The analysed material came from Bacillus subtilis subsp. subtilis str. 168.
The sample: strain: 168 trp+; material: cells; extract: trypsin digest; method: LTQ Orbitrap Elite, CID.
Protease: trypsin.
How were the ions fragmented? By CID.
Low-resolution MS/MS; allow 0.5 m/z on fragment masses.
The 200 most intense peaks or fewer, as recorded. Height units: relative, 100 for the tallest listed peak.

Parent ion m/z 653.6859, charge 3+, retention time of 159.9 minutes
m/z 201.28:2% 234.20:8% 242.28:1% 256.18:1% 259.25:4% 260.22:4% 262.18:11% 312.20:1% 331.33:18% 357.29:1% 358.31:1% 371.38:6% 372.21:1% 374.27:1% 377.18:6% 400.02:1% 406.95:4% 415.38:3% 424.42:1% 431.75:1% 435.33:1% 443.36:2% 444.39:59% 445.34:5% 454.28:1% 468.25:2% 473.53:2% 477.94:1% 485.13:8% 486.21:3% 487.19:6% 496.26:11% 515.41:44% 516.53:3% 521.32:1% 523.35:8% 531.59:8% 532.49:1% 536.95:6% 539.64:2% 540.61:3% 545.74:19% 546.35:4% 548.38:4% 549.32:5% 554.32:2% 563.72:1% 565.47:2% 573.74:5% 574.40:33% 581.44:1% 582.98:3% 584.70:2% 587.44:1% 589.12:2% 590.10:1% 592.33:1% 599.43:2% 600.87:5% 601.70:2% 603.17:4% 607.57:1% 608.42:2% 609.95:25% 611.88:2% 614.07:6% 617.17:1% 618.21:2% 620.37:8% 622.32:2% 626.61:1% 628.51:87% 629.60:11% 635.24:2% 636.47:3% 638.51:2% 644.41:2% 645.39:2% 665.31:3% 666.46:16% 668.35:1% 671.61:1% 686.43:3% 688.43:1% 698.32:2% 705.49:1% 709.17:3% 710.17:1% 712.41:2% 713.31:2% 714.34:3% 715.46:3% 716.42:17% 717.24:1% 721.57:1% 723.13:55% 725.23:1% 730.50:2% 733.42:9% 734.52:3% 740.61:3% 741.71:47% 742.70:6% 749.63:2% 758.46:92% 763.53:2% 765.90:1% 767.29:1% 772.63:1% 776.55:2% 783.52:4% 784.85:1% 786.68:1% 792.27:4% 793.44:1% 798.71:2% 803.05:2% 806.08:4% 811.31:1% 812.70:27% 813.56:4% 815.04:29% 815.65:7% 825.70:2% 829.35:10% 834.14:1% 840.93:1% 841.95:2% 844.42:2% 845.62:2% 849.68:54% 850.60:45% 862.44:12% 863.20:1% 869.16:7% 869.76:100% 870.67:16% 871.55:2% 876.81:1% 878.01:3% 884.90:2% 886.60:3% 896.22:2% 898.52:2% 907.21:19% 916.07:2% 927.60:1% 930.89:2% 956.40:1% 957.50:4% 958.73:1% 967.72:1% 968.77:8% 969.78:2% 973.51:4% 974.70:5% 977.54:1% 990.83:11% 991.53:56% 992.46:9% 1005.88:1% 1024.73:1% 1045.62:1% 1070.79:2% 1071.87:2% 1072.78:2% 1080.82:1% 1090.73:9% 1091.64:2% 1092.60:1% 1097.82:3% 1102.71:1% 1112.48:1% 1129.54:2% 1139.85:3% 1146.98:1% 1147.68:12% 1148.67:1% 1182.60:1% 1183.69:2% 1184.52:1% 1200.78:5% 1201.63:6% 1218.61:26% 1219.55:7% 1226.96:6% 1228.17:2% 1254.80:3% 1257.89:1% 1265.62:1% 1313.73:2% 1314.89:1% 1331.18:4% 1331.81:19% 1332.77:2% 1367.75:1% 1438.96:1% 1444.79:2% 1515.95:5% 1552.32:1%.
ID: (+57.02)-GFDGDALEEVGAIIALALK
ID confidence: 50%
Neutral mass: 1958.036 Da
Annotation: 234.20 a2 | 260.22 y2 | 262.18 b2 | 331.33 y3 | 371.38 y7(2+) | 377.18 b3 | 444.39 y4 | 445.34 y4 isotope | 485.13 y10(2+) | 496.26 b9(2+) | 515.41 y5 | 516.53 y5 isotope | 545.74 b10(2+) | 549.32 b5 | 574.40 b11(2+) | 609.95 b12(2+) | 614.07 y12(2+) | 620.37 b6 | 628.51 y6 | 629.60 y6 isotope | 666.46 b13(2+) | 716.42 b7-NH3 | 717.24 b7-NH3 isotope | 723.13 b14(2+) | 733.42 b7 | 734.52 b7 isotope | 741.71 y7 | 742.70 y7 isotope | 758.46 b15(2+) | 812.70 y8 | 813.56 y8 isotope | 815.04 b16(2+) | 844.42 b8-H2O | 849.68 y17(2+) | 862.44 b8 | 869.76 y9 | 870.67 y9 isotope | 907.21 b18(2+) | 968.77 y10 | 969.78 y10 isotope | 973.51 b9-H2O | 991.53 b9 | 992.46 b9 isotope | 1097.82 y11 | 1147.68 b11 | 1148.67 b11 isotope | 1218.61 b12 | 1219.55 b12 isotope | 1226.96 y12 | 1313.73 b13-H2O | 1314.89 b13-H2O isotope | 1331.81 b13 | 1332.77 b13 isotope | 1515.95 b15